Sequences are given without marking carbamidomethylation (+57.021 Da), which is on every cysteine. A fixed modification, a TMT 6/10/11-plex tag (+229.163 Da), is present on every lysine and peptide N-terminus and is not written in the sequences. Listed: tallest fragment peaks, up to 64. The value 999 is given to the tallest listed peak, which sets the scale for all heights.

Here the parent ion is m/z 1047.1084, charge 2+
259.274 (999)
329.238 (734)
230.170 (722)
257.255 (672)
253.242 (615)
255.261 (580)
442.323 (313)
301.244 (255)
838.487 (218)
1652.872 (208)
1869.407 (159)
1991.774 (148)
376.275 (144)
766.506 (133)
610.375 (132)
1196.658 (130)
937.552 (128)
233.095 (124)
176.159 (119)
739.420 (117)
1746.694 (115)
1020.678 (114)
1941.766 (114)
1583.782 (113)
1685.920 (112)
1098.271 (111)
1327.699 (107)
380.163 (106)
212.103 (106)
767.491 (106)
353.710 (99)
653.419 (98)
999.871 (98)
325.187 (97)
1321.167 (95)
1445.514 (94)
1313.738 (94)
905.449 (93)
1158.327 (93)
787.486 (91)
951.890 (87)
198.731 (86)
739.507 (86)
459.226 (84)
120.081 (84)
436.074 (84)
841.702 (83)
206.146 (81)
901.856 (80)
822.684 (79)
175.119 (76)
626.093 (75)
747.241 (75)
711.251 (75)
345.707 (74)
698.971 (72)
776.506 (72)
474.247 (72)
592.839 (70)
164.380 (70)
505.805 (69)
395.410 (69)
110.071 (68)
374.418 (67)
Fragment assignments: 376.275 = y1 +K, 610.375 = y3 +FS, 739.420 = y4 +E, 838.487 = y5 +V, 937.552 = y6 +V, 1196.658 = y9 +SAT, 1327.699 = y10 +M, 329.238 = b1 +V, 442.323 = b2 +I, 653.419 = b4 +PN, 766.506 = b5 +L, 301.244 = a1, 325.187 = int IPN, 120.081 = F immonium, 230.170 = cleaved tag
Peptide candidates:
- VIPNLMSATVVEFSK [0.99]
Elemental formula: C90[13C]8H163N19[15N]2O26S | Precursor mass error: +0.7 ppm | Intensity explained: 32% | Bonds covered: 10 of 14 | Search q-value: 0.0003 | From protein: UBC core domain-containing protein (MGAL_10B037495, A0A8B6EK71) | Species: Mytilus galloprovincialis | Measured neutral mass: 2092.202 Da | Order taken from the database: P3-N4, S7-T9, F13-S14

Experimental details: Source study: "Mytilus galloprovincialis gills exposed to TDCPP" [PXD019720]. The origin of the sample is Mytilus galloprovincialis. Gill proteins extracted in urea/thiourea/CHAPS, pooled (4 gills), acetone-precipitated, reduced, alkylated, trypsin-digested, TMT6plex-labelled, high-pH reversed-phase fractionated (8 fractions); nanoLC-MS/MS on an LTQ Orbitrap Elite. Recorded for this sample: run type: fraction series; material: gills; mixed conditions: control, solvent control (acetone) and TDCPP 10 µg/L at 7 and 28 days; extract: high pH reversed-phase peptide fraction; fraction: fraction 8. Cleaved with trypsin. Acquired on LTQ Orbitrap Elite.